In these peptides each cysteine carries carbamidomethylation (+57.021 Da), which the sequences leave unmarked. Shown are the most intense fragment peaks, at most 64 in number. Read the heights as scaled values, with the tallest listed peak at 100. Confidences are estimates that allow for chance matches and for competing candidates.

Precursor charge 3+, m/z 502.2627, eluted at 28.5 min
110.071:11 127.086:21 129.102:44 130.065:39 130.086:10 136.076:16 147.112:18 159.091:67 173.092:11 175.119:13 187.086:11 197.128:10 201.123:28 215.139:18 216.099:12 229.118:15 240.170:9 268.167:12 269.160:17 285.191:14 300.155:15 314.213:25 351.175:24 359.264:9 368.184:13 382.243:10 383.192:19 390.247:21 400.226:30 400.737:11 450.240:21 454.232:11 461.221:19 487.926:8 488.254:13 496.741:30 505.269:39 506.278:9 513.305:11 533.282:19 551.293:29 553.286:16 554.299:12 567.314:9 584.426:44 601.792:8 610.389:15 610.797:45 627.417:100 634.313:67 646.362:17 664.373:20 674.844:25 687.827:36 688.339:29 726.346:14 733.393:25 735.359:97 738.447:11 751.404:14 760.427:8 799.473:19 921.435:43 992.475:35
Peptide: IK[Carbamyl]DIAWTEDSKR (60%) / [Carbamyl]-IKDIAWTEDSKR (25%)
Protein: WD repeat-containing protein 1 (WDR1, O75083)
Protein positions: 105-116
Taxon: Homo sapiens
Neutral mass: 1503.766 Da
Peak labels (top candidate):
m/z 159.091: Imm-W
m/z 175.119: y1
m/z 201.123: internal-DI-CO
m/z 229.118: internal-DI
m/z 268.167: b2-NH3
m/z 285.191: b2
m/z 300.155: internal-DIA
m/z 368.184: y6^2
m/z 383.192: b3-NH3
m/z 390.247: y3
m/z 400.226: b3
m/z 461.221: y7^2
m/z 488.254: y4-NH3
m/z 496.741: y8^2
m/z 505.269: y4
m/z 513.305: b4
m/z 553.286: y9^2
m/z 567.314: b5-NH3
m/z 601.792: b10^2
m/z 610.797: y10^2
m/z 634.313: y5
m/z 687.827: y11-NH3^2
m/z 735.359: y6
m/z 921.435: y7
m/z 992.475: y8

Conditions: Taxonomy: Homo sapiens. Experimental condition: material: colon biopsy tissue; clinical group: severe ulcerative colitis; treatment: none (no infliximab history). Protease: trypsin. Instrument = Orbitrap Exploris 480; fragmentation = HCD.